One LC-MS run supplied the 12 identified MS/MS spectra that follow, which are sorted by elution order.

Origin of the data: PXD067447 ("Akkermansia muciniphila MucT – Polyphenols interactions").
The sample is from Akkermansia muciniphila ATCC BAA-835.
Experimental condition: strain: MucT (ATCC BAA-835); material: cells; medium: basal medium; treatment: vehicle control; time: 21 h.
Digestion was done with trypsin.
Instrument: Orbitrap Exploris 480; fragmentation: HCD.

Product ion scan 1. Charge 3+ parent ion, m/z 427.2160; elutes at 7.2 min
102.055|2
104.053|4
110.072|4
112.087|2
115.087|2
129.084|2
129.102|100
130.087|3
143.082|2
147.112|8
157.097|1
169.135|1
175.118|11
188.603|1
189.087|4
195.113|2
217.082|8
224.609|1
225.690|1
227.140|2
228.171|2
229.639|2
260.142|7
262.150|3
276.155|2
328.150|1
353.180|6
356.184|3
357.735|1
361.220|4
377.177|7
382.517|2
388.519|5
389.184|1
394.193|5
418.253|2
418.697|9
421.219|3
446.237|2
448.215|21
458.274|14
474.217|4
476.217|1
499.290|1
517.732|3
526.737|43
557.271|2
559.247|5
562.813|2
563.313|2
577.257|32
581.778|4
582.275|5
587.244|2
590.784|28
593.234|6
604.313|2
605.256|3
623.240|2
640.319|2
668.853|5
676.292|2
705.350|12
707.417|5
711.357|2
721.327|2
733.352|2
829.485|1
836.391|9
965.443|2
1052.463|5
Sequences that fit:
1. VKSEMKEASDR [confident, 99%]
Peak annotations: 526.737 y9^2 | 577.257 y5 | 590.784 y10^2 | 448.215 y4 | 705.350 y6 | 175.118 y1 | 418.697 y7^2 | 836.391 y7 | 217.082 int. SE | 377.177 y3 | 260.142 int. MK | 353.180 y6^2 | 582.275 y10-NH3^2 | 394.193 y10^3 | 1052.463 y9 | 559.247 y5-H2O | 581.778 y10-H2O^2 | 474.217 y8-H2O^2 | 189.087 int. SE-CO | 104.053 immonium M | 517.732 y9-H2O^2 | 102.055 immonium E | 228.171 b2 | 965.443 y8 | 640.319 p^2 | 112.087 immonium R-NH3 | 557.271 b5-H2O | 389.184 int. EMK | 476.217 int. KSEM | 224.609 y4^2

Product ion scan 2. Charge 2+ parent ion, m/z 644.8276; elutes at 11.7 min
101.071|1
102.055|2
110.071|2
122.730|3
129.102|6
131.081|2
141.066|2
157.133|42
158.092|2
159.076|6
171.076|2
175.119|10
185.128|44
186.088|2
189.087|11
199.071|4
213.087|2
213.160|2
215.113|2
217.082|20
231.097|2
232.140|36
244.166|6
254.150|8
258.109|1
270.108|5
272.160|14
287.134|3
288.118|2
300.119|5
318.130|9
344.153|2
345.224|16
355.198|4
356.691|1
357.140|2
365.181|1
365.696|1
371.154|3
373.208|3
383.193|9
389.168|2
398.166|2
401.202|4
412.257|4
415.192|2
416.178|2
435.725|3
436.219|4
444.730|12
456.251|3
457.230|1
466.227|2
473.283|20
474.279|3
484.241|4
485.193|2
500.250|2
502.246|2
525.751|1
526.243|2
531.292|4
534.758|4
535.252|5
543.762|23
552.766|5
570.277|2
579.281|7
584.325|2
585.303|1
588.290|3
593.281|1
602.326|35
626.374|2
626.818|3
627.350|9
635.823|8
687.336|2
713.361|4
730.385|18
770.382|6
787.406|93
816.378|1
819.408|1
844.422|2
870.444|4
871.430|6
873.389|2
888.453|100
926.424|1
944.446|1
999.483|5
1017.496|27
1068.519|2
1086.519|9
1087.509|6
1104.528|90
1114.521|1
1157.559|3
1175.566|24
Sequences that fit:
1. LASETGQEQIGR [confident, 99%]
Peak annotations: 888.453 y8 | 787.406 y7 | 1104.528 y10 | 185.128 b2 | 157.133 a2 | 232.140 y2 | 602.326 y5 | 1017.496 y9 | 1175.566 y11 | 543.762 y10-H2O^2 | 217.082 int. SE | 473.283 y4 | 730.385 y6 | 345.224 y3 | 272.160 b3 | 444.730 y8^2 | 189.087 int. SE-CO | 175.119 y1 | 318.130 int. SET | 383.193 b4-H2O | 1086.519 y10-H2O | 254.150 b3-H2O | 635.823 p-H2O^2 | 579.281 y11-H2O^2 | 871.430 y8-NH3 | 770.382 y7-NH3 | 159.076 int. AS | 1087.509 y10-NH3 | 244.166 a3 | 999.483 y9-H2O | 300.119 int. SET-H2O | 270.108 int. ASE-H2O | 552.766 y10^2 | 484.241 b5-H2O | 401.202 b4 | 199.071 int. SE-H2O | 436.219 y8-NH3^2 | 870.444 y8-H2O | 713.361 y6-NH3 | 1157.559 y11-H2O | 435.725 y8-H2O^2 | 373.208 a4 | 287.134 int. TGQ | 588.290 y11^2 | 288.118 int. ASE | 389.168 int. ASET | 102.055 immonium E | 416.178 int. ETGQ | 500.250 y9-H2O^2 | 158.092 y1-NH3 | 502.246 b5 | 215.113 y2-NH3 | 231.097 int. ET | 213.087 int. ET-H2O | 131.081 int. AS-CO | 186.088 int. GQ | 687.336 b7 | 141.066 int. AS-H2O | 356.691 y6-H2O^2 | 101.071 immonium Q | 926.424 b9-H2O | 816.378 b8 | 365.696 y6^2 | 258.109 int. QE | 585.303 y5-NH3

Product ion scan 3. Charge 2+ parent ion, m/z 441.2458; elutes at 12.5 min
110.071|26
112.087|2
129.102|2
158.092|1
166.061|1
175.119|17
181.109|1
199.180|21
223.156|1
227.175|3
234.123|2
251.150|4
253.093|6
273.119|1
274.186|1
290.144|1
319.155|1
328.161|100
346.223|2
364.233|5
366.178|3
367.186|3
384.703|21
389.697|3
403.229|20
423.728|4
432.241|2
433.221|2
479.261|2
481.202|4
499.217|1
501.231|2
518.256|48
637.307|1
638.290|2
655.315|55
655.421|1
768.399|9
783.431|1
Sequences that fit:
1. LLHDLDR [confident, 99%]
Peak annotations: 328.161 y5^2 | 655.315 y5 | 518.256 y4 | 110.071 immonium H | 199.180 a2 | 384.703 y6^2 | 403.229 y3 | 175.119 y1 | 768.399 y6 | 253.093 int. HD | 364.233 b3 | 251.150 int. LH | 481.202 int. HDLD | 227.175 b2 | 366.178 int. LHD | 638.290 y5-NH3 | 346.223 b3-H2O | 501.231 y4-NH3 | 479.261 b4 | 112.087 immonium R-NH3 | 432.241 p-H2O^2 | 637.307 y5-H2O | 158.092 y1-NH3 | 273.119 y2-NH3 | 290.144 y2 | 223.156 int. LH-CO | 319.155 y5-H2O^2

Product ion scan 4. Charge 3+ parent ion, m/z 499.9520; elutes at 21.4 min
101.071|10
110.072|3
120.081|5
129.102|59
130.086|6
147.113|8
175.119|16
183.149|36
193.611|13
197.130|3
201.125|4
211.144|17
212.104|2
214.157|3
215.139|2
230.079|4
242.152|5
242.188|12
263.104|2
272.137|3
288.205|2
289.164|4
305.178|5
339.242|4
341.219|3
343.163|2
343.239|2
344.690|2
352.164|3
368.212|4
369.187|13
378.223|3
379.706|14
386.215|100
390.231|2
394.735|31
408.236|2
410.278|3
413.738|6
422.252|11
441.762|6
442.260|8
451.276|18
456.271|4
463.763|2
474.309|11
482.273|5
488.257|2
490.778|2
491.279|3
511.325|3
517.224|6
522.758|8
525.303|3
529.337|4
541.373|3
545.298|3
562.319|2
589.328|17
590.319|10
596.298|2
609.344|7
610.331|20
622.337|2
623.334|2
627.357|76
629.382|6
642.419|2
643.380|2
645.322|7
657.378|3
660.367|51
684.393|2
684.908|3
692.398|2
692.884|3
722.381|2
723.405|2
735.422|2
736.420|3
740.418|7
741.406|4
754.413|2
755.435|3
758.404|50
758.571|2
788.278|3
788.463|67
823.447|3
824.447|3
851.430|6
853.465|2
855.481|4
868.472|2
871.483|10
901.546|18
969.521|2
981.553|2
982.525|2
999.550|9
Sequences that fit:
1. LKTSVNDLQLPNR [confident, 99%]
Peak annotations: 386.215 y3 | 627.357 y5 | 758.404 b7 | 610.331 y5-NH3 | 175.119 y1 | 379.706 b7^2 | 369.187 y3-NH3 | 193.611 y3^2 | 242.188 b2 | 101.071 immonium Q | 871.483 b8 | 999.550 b9 | 482.273 y4-NH3 | 855.481 y7 | 289.164 y2 | 529.337 b5 | 272.137 y2-NH3 | 692.884 y12^2 | 491.279 b9-H2O^2 | 511.325 b5-H2O | 343.163 int. NDL | 969.521 y8 | 723.405 y6-NH3 | 643.380 b6 | 853.465 b8-H2O | 982.525 b9-NH3 | 343.239 b3 | 981.553 b9-H2O

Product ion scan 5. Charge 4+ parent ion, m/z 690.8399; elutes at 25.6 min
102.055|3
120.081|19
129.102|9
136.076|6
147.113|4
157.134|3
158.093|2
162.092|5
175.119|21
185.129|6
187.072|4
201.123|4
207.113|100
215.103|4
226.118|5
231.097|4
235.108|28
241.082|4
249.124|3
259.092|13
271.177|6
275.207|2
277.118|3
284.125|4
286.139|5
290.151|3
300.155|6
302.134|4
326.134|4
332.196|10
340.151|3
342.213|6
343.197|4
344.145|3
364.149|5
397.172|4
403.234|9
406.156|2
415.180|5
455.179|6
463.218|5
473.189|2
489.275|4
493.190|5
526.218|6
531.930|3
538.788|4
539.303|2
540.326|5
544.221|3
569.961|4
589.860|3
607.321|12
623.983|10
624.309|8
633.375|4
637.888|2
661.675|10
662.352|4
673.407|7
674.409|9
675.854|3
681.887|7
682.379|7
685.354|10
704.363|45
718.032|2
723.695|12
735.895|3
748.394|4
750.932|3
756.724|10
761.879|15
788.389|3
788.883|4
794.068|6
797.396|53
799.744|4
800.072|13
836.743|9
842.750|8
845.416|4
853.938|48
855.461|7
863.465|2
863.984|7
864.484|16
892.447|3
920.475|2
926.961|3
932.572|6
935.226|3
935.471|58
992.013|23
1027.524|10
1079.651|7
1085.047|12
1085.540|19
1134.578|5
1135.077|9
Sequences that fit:
1. SFEEVDALYIADGHHRTASSAAVSAR [confident, 99%]
Peak annotations: 207.113 a2 | 935.471 y18^2 | 797.396 y16^2 | 853.938 y17^2 | 704.363 y14^2 | 235.108 b2 | 992.013 y19^2 | 175.119 y1 | 120.081 immonium F | 1085.540 y21^2 isotope | 761.879 y15^2 | 259.092 int. EE | 1085.047 y21^2 | 607.321 y12^2 | 723.695 y21^3 | 623.983 y18^3 | 1027.524 y20^2 | 756.724 y22^3 | 685.354 y20^3 | 661.675 y19^3 | 1135.077 y22^2 isotope | 842.750 y24^3 | 300.155 int. DAL | 136.076 immonium Y | 185.129 int. AL | 364.149 b3 | 463.218 int. DALY | 493.190 b4 | 286.139 int. VDA | 415.180 int. EVDA | 1134.578 y22^2 | 748.394 y8 | 241.082 int. EE-H2O | 799.744 y23^3 | 538.788 y11^2 | 187.072 int. DA | 788.883 y16-NH3^2 | 215.103 int. VD | 326.134 int. EVD-H2O | 845.416 y17-NH3^2 | 231.097 int. EE-CO | 675.854 y13^2 | 249.124 int. FE-CO | 926.961 y18-NH3^2 | 788.389 y16-H2O^2 | 277.118 int. FE | 102.055 immonium E | 344.145 int. EVD | 531.930 y16^3 | 157.134 int. AL-CO | 920.475 y10 | 158.093 y1-NH3 | 473.189 int. EEVD
Probably mixed in: DSVFSKLDTLKK (2+), giving 147.113 y1 | 275.207 y2 | 302.134 b3 | 892.447 b8 | 932.572 y8 | 1079.651 y9

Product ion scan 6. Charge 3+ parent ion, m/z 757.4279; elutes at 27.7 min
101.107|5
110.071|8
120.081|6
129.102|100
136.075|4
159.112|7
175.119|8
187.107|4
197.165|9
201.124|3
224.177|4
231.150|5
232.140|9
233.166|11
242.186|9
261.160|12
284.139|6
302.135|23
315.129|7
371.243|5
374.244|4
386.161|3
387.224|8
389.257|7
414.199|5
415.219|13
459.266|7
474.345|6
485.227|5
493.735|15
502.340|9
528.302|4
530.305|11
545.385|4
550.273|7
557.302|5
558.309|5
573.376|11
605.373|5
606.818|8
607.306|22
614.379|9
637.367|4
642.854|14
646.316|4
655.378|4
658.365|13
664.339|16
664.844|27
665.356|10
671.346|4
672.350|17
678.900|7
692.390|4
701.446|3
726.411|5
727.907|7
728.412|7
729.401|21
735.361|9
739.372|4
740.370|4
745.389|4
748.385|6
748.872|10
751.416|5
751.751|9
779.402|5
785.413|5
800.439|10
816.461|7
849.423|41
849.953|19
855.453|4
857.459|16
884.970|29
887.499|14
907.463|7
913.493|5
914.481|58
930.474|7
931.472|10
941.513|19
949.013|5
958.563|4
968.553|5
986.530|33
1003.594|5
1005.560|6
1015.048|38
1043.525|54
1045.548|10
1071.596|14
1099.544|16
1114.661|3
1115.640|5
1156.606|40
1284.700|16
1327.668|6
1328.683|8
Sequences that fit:
1. KLFLAGADAVKLEGGAAQAGNIR [confident, 99%]
Peak annotations: 914.481 y10 | 1043.525 y11 | 1156.606 y12 | 1015.048 y21^2 | 884.970 y19^2 | 729.401 y7 | 941.513 y20^2 | 1284.700 y13 | 857.459 y9 | 1071.596 y22^2 | 887.499 b9 | 642.854 y13^2 | 658.365 y6 | 261.160 int. LF | 530.305 y5 | 573.376 b5 | 233.166 int. LF-CO | 800.439 y8 | 614.379 b12^2 | 751.751 p-NH3^3 | 242.186 b2 | 502.340 b4 | 175.119 y1 | 389.257 b3 | 728.412 y15^2 isotope | 816.461 b8 | 678.900 b13^2 | 459.266 y4 | 727.907 y15^2 | 315.129 int. AGAD | 120.081 immonium F | 474.345 a4 | 101.107 a1 | 371.243 b3-H2O | 751.416 p-H2O^3 | 605.373 b12-H2O^2 | 968.553 b10-H2O | 785.413 y16^2 | 224.177 b2-H2O | 692.390 y14^2 | 545.385 a5 | 374.244 int. LFL | 1114.661 b11
Probably mixed in: SVDILHNQPFMGR (2+), giving 187.107 b2 | 232.140 y2 | 302.135 b3 | 415.219 b4 | 528.302 b5 | 607.306 y5 | 735.361 y6 | 779.402 b7 | 907.463 b8 | 1099.544 y9

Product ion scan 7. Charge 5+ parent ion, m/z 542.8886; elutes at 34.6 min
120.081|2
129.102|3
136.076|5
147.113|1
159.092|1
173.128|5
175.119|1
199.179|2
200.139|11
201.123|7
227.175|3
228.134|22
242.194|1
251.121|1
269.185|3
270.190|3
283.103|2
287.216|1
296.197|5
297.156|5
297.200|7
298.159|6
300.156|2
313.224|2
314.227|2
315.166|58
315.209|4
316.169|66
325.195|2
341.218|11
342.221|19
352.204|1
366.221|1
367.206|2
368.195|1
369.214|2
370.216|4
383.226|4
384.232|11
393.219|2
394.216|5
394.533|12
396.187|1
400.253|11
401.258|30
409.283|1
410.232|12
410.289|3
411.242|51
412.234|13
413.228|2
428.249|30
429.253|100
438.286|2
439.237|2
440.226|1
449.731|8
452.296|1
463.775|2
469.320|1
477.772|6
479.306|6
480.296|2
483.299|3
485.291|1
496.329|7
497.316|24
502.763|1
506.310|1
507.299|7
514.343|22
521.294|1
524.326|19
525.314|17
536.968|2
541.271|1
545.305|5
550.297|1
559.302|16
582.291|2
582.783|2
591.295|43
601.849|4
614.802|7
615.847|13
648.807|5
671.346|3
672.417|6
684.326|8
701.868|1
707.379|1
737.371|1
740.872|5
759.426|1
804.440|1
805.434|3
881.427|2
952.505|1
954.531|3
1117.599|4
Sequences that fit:
1. SKDGRPVTLYILADPWGSPYRYR [probable, 90%]
Peak annotations: 591.295 y9^2 | 559.302 b10^2 | 615.847 b11^2 | 394.533 y9^3 | 684.326 y11^2 | 449.731 y7^2 | 477.772 b9^2 | 136.076 immonium Y | 648.807 y10^2 | 740.872 y12^2 | 1117.599 b10 | 805.434 b15-NH3^2 | 954.531 b9 | 881.427 y7-NH3 | 300.156 y7^3 | 582.783 y9-NH3^2 | 582.291 y9-H2O^2 | 159.092 immonium W | 550.297 b10-H2O^2 | 175.119 y1 | 737.371 y5-NH3

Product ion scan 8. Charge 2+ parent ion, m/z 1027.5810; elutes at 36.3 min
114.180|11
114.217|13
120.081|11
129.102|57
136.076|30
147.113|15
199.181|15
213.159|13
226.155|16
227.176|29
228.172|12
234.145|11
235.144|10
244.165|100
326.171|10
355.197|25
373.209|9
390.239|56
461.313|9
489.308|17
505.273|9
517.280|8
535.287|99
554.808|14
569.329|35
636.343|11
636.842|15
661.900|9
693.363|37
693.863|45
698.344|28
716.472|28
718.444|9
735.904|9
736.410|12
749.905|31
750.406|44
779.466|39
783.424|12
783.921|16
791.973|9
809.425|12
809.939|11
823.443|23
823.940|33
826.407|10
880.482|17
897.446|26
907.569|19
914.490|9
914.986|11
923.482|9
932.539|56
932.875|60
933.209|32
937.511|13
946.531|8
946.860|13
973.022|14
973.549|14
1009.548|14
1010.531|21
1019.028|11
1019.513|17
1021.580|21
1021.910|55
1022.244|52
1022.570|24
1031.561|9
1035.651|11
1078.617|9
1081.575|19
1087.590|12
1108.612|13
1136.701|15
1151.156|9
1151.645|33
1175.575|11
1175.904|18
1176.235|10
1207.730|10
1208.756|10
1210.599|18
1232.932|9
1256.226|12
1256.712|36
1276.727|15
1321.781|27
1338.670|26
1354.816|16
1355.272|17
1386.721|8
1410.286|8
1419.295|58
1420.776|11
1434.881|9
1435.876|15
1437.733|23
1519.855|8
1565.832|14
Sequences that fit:
1. LIYVKVQEALAQYPGFSK [probable, 90%]
Peak annotations: 535.287 y5 | 129.102 y1-H2O | 390.239 b3 | 823.940 y15-H2O^2 | 136.076 immonium Y | 227.176 b2 | 698.344 y6 | 716.472 b6 | 1338.670 y12 | 897.446 y8 | 1437.733 y13 | 1010.531 y9 | 1081.575 y10 | 1210.599 y11 | 489.308 b4 | 783.921 y14^2 isotope | 199.181 a2 | 147.113 y1 | 1565.832 y14 | 783.424 y14^2 | 914.986 y16^2 isotope | 234.145 y2 | 120.081 immonium F | 826.407 y7 | 461.313 a4 | 914.490 y16^2 | 1519.855 b13 | 517.280 y5-H2O
Probably mixed in: LGDKRPAAEAVYNLFINATKKPLPVEPK (3+), giving 244.165 y2 | 373.209 y3 | 569.329 y5 | 779.466 y7 | 1009.548 b10 | 1035.651 y9 | 1108.612 b11 | 1136.701 y10 | 1321.781 y12

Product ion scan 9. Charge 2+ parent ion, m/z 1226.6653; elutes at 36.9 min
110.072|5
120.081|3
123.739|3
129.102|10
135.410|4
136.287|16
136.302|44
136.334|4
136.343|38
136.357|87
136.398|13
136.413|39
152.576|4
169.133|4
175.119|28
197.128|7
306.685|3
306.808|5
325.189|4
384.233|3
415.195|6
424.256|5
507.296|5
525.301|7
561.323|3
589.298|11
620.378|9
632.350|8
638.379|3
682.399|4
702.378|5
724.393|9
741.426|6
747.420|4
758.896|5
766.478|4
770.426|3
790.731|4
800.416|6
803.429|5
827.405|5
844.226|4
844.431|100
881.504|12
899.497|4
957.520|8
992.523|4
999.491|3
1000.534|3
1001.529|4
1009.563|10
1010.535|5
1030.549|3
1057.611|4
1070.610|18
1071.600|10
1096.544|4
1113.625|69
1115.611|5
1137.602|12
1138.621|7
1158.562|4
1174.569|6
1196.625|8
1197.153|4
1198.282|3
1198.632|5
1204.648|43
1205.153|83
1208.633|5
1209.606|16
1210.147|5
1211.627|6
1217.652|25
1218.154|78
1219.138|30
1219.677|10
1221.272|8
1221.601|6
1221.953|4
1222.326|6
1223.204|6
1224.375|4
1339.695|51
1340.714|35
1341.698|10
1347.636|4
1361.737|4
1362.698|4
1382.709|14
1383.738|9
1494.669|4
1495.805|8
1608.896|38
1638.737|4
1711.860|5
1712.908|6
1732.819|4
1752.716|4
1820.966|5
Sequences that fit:
1. RVQFTPDLLPGDITGTPVLQER [probable, 90%]
Peak annotations: 844.431 b7 | 1218.154 p-NH3^2 | 1113.625 y10 | 1339.695 b12 | 1608.896 y15 | 175.119 y1 | 1217.652 p-H2O^2 | 1070.610 b9 | 1382.709 y13 | 724.393 y6-NH3 | 957.520 b8 | 632.350 b5 | 1495.805 y14 | 415.195 y3-NH3 | 741.426 y6 | 1211.627 y11-NH3 | 827.405 b7-NH3 | 1820.966 y17 | 899.497 y8 | 1001.529 y9 isotope | 1000.534 y9 | 384.233 b3 | 120.081 immonium F

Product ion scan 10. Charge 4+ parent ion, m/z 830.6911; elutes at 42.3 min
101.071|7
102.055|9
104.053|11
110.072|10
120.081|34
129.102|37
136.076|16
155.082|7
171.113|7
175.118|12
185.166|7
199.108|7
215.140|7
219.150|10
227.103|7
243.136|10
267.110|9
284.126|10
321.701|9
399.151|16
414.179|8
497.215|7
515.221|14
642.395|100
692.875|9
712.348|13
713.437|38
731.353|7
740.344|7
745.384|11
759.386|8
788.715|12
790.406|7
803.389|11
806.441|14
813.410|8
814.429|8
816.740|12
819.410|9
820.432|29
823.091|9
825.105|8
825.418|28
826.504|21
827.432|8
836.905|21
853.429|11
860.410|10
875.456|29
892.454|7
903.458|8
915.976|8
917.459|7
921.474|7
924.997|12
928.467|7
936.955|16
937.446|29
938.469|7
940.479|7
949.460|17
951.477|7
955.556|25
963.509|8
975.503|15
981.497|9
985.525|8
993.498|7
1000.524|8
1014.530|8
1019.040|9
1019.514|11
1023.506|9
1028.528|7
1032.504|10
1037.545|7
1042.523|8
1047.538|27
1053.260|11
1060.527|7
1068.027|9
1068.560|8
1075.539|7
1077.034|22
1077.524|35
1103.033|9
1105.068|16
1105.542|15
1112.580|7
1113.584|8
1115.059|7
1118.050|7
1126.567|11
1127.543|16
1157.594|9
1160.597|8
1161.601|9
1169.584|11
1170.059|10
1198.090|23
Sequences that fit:
1. EHFTPGAIQLNDVKMTDPSAVLELAPGSILR [confident, 99%]
Peak annotations: 642.395 y6 | 713.437 y7 | 1077.524 b10-NH3 | 120.081 immonium F | 955.556 y9 | 1077.034 b20^2 | 826.504 y8 | 949.460 b17^2 | 1105.068 y21-NH3^2 | 515.221 b4 | 712.348 a7 | 175.118 y1 | 1126.567 b21^2 | 104.053 immonium M | 853.429 b8 | 1032.504 b19-H2O^2 | 110.072 immonium H | 1068.027 b20-H2O^2 | 267.110 b2 | 321.701 y6^2 | 102.055 a1 | 1161.601 y22-NH3^2 | 981.497 b9 | 1113.584 y21^2 | 414.179 b3 | 101.071 immonium Q | 1118.050 b21-NH3^2 | 740.344 b7 | 497.215 b4-H2O

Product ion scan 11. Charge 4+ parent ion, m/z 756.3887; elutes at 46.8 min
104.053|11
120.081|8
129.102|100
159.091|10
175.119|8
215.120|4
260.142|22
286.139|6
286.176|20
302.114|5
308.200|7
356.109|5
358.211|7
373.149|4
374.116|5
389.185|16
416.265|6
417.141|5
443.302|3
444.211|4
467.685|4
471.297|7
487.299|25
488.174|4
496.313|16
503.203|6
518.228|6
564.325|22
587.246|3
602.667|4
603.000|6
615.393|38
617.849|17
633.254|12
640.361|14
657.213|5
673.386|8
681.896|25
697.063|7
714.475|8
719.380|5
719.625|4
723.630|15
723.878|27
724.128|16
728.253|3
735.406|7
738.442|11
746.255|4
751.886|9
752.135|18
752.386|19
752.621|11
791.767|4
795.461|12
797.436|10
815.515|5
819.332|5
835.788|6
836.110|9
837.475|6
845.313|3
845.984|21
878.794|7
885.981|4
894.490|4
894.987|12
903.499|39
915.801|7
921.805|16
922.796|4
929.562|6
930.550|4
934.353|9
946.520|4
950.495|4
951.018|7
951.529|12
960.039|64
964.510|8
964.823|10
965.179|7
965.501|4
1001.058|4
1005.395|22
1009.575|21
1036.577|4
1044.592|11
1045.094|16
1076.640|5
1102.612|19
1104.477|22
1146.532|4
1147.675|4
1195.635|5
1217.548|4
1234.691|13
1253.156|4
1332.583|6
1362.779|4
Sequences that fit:
1. MKEEDWDAVLDTNLKSAFNTVKALQR [confident, 99%]
Peak annotations: 960.039 y17^2 | 903.499 y16^2 | 615.393 y5 | 723.878 y25^4 isotope | 681.896 y12^2 | 487.299 y4 | 1104.477 b9 | 1005.395 b8 | 260.142 b2 | 564.325 y15^3 | 1009.575 y18^2 | 845.984 y15^2 | 752.386 p-NH3^4 isotope | 1102.612 y20^2 | 752.135 p-NH3^4 | 617.849 y11^2 | 1045.094 y19^2 | 389.185 b3 | 921.805 y24^3 | 724.128 y25^4 2nd isotope | 723.630 y25^4 | 640.361 y17^3 | 1234.691 y11 | 951.529 y17-NH3^2 | 795.461 y14^2 | 894.987 y16-NH3^2 | 633.254 b5 | 738.442 y13^2 | 104.053 immonium M | 797.436 y21^3 | 159.091 immonium W | 751.886 p-H2O^4 | 934.353 b7 | 673.386 y18^3 | 964.510 y25^3 | 175.119 y1 | 120.081 immonium F | 697.063 y19^3 | 878.794 y23^3 | 308.200 y5^2 | 735.406 y20^3 | 1332.583 b11 | 929.562 y8 | 286.139 int. DAV | 503.203 b8^2 | 603.000 y16^3 isotope | 416.265 y3 | 837.475 y15-NH3^2 | 518.228 b4 | 302.114 int. DW | 417.141 int. DWD | 815.515 y7 | 1195.635 y21^2 | 819.332 b6 | 1362.779 y12 | 444.211 int. LDTN | 602.667 y16^3 | 488.174 int. DWDA | 373.149 int. WDA | 1146.532 b20-NH3^2 | 894.490 y16-H2O^2 | 467.685 b7^2 | 1253.156 y22^2 | 1217.548 b10 | 1036.577 y19-NH3^2 | 1001.058 y18-NH3^2

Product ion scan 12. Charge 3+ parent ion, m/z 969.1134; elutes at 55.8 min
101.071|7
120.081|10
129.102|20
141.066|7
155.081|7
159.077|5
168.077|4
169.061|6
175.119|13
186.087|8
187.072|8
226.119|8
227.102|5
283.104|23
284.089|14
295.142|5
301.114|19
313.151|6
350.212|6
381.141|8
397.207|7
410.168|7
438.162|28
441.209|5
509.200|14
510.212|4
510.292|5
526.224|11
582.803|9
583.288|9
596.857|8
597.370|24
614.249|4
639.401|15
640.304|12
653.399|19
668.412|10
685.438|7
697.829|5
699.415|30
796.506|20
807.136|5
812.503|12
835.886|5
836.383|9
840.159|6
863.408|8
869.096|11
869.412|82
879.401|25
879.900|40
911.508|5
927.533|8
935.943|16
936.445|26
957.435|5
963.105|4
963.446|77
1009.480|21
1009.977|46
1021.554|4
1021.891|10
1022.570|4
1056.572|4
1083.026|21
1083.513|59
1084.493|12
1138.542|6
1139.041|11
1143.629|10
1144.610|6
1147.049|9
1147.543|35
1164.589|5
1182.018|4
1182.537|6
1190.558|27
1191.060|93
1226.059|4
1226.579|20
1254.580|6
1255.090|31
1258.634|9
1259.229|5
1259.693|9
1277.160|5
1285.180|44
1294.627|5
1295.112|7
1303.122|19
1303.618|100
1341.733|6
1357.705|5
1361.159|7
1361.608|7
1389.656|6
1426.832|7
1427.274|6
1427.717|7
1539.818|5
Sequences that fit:
1. QGDPGASQFFISFEDDLMRNFGAAER [confident, 99%]
Peak annotations: 963.446 p-NH3^3 | 1009.977 y17^2 isotope | 879.900 y15^2 isotope | 438.162 b5-NH3 | 1190.558 y20^2 | 936.445 y16^2 isotope | 879.401 y15^2 | 283.104 b3-H2O | 1009.480 y17^2 | 1083.026 y18^2 | 1303.122 y23^2 | 301.114 b3 | 935.943 y16^2 | 284.089 b3-NH3 | 509.200 b6-NH3 | 175.119 y1 | 1139.041 y19-NH3^2 isotope | 526.224 b6 | 120.081 immonium F | 582.803 y10^2 | 1147.049 y19^2 | 836.383 y14^2 isotope | 226.119 int. PGA | 186.087 b2 | 381.141 b4-NH3 | 101.071 a1 | 313.151 int. PGAS | 1254.580 y22^2 | 1138.542 y19-NH3^2 | 169.061 b2-NH3 | 441.209 int. PGASQ | 835.886 y14^2 | 697.829 y12^2 | 1164.589 y10 | 963.105 p-H2O^3 | 168.077 b2-H2O | 1226.059 y21^2